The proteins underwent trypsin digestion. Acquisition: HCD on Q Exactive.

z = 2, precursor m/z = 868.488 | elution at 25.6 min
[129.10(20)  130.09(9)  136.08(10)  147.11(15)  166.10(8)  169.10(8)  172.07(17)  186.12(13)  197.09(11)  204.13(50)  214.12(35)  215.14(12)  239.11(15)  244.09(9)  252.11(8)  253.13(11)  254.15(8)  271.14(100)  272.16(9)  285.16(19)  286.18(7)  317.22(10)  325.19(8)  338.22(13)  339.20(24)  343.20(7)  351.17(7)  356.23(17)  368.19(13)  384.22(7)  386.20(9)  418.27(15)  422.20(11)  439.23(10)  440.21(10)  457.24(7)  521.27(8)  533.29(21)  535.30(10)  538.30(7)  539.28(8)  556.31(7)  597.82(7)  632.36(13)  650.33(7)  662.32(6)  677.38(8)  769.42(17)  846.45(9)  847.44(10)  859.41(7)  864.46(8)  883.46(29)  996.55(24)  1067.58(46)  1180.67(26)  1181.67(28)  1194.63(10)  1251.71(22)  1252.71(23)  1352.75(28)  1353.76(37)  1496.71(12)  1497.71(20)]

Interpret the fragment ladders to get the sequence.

Neutral precursor mass: 1734.961 Da, from m/z 868.488 at charge 2+.

y series, C-terminal residue first, counted from water plus a proton (19.018):
y1 147.11: +128.09 = K
y2 204.13: +57.02 = G
y3 317.22: +113.09 = L/I
y4 418.27: +101.05 = T
y5 533.29: +115.02 = D
y6 632.36: +99.07 = V
y7 769.42: +137.06 = H
y8 883.46: +114.04 = N
y9 996.55: +113.09 = L/I
y10 1067.58: +71.03 = A
y11 1180.67: +113.09 = L/I
y12 1251.71: +71.04 = A
y13 1352.75: +101.04 = T
The gap from the last y ion to the whole peptide (MH+) is 383.22, which corresponds to residues not identified by this step

b series, read from the N-terminus, starting from a proton (1.007):
b2 214.12: +213.11 = a mass that would fit G + R, or N + V
b3 271.14: +57.02 = G
b4 384.22: +113.08 = L/I
b6 556.31: +172.09 = a mass that would fit A + T

Putting the steps together: [gap 213.11]GLTALALNHVDTLGK. This is not a full sequence. Mass does not tell L from I, so L stands for either.

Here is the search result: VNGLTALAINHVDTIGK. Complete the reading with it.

- VN: calculated 213.111, observed 213.11
The peptide's calculated mass is 1734.963 Da.

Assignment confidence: high
Labelled peaks: 147.11 (y_1) | 204.13 (y_2) | 317.22 (y_3) | 418.27 (y_4) | 533.29 (y_5) | 632.36 (y_6) | 769.42 (y_7) | 883.46 (y_8) | 996.55 (y_9) | 1067.58 (y_10) | 1180.67 (y_11) | 1251.71 (y_12) | 1352.75 (y_13) | 214.12 (b_2) | 271.14 (b_3) | 384.22 (b_4) | 556.31 (b_6) | 129.10 (y_1-H2O) | 130.09 (y_1-NH3) | 197.09 (b_2-NH3) | 253.13 (b_3-H2O) | 538.30 (b_6-H2O) | 539.28 (b_6-NH3) | 186.12 (a_2) | 356.23 (a_4) | 172.07 (int(NG)) | 215.14 (int(LT)) | 252.11 (int(NH)) | 254.15 (int(GLT-H2O)) | 272.16 (int(GLT)) | 285.16 (int(NGL)) | 286.18 (int(LTA)) | 343.20 (int(GLTA)) | 386.20 (int(NGLT)) | 1181.67 (y_11 M+1) | 1252.71 (y_12 M+1) | 1353.76 (y_13 M+1)